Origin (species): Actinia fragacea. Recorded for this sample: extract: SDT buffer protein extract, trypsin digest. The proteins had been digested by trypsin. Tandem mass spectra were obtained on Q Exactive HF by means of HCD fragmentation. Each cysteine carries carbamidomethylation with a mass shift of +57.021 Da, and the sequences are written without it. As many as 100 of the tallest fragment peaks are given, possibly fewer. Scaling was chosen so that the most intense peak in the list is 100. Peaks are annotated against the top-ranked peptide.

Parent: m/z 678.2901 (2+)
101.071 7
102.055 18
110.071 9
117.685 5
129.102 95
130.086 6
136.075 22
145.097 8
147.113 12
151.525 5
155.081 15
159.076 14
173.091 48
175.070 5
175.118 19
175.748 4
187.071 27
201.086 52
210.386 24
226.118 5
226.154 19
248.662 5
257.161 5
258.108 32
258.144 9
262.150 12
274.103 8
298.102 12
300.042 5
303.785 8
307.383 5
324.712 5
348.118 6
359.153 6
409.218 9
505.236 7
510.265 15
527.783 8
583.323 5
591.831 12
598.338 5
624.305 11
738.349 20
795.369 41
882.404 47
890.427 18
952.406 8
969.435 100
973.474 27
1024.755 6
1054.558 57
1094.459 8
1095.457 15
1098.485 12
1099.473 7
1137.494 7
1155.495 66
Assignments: 102.055 is imm. E | 159.076 is internal-EG-CO | 173.091 is a2 | 175.070 is internal-SS | 175.118 is y1 | 187.071 is internal-EG | 201.086 is b2 | 258.108 is b3 | 262.150 is y2 | 274.103 is internal-GES | 409.218 is y3 | 510.265 is y4 | 624.305 is y5 | 738.349 is y6 | 795.369 is y7 | 882.404 is y8 | 952.406 is y9-NH3 | 969.435 is y9 | 1098.485 is y10 | 1137.494 is y11-H2O | 1155.495 is y11
Proposed peptides: {"AEGESSGNNTFSR": 0.99}
Molecular formula: C53H82N18O24
Intensity explained: 55%
Bond coverage: 11 of 12
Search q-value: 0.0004
Protein match: Pumilio homolog 2-like (LOC116301530, A0A6P8IIG6)
Residues: 283-295
Measured neutral mass: 1354.566 Da